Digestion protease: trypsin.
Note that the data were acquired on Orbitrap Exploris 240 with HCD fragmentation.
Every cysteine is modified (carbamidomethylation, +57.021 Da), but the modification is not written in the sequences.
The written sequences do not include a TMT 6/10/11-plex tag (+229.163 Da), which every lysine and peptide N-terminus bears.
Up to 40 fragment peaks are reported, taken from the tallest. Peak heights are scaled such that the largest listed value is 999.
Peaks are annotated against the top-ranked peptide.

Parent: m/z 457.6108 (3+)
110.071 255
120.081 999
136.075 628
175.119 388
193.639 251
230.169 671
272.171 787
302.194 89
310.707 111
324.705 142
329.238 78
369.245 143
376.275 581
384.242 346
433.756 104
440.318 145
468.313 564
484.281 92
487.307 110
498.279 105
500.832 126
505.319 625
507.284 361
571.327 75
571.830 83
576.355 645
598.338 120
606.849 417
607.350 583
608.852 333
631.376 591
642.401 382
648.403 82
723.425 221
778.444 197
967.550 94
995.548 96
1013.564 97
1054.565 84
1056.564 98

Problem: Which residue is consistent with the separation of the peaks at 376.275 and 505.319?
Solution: With a residue mass of 129.043, glutamate (E) matches the gap of 129.044.

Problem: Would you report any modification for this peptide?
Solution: No modifications to list.

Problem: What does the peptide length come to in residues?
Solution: It has 7 residues.

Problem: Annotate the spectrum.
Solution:
- imm. F, 120.081
- tag ion, 230.169
- y3, 576.355
- imm. Y, 136.075
- y2, 505.319
- b3-NH3, 631.376
- y1, 376.275
- b2-NH3, 468.313
- b1++, 193.639
- y4, 723.425
- b4-NH3, 778.444
- b3++, 324.705
- y2-H2O, 487.307
- b6++, 498.279
- b5++, 433.756
- b6, 995.548
- y6-H2O, 967.550
- y6-H2O++, 484.281
- b3, 648.403

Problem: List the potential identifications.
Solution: RVYFAEK, 99%

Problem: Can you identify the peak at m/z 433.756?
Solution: Peak m/z 433.756 -> b5++: the first 5 residues (RVYFA), charge 2+.